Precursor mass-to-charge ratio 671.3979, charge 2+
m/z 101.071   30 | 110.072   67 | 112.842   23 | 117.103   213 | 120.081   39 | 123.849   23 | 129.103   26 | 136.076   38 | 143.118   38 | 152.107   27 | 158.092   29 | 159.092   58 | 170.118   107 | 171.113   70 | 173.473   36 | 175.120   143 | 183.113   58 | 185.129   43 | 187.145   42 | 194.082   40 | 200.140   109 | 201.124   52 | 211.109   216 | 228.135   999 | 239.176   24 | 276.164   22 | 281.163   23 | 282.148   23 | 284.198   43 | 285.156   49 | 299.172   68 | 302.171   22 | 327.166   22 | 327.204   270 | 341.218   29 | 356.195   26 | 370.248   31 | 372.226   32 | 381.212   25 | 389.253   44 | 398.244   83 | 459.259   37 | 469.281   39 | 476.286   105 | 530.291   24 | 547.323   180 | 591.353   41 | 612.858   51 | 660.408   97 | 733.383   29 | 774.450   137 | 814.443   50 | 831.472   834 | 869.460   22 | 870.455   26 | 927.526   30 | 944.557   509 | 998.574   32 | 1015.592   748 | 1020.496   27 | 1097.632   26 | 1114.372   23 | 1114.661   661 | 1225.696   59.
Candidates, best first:
1. VQVALGNIASK[hydroxyisobutyryl]R (prob. 90%)
Mods: hydroxyisobutyrylation on K11
Molecular formula: C58H104N18O18
Error: +2.7 ppm
Intensity explained: 84%
Backbone bonds with an ion: 10 of 11
Residues the ladder does not order: V1-Q2
Explained peaks:
mz,ion
101.071,imm(Q)
143.118,int. VA-CO
158.092,y1-NH3
171.113,int. VA
175.120,y1
185.129,int. AL
200.140,a2
211.109,b2-NH3
228.135,b2
284.198,int. VAL
285.156,int. LGN
299.172,int. QVA
302.171,int. SK[hydroxyisobutyryl]
327.204,b3
341.218,int. VALG
356.195,int. ALGN
370.248,a4
372.226,y2-NH3
381.212,b4-NH3
389.253,y2
398.244,b4
459.259,y3-NH3
476.286,y3
530.291,y4-NH3
547.323,y4
612.858,y11-H2O²⁺
660.408,y5
774.450,y6
814.443,y7-NH3
831.472,y7
927.526,y8-NH3
944.557,y8
998.574,y9-NH3
1015.592,y9
1097.632,y10-NH3
1114.661,y10
1225.696,y11-NH3

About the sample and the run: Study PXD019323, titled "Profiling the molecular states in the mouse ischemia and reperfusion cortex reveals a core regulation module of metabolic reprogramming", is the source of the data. The sample analysed here came from Mus musculus. Digestion: trypsin. For these measurements the instrument was Q Exactive Plus and fragmentation was done by HCD.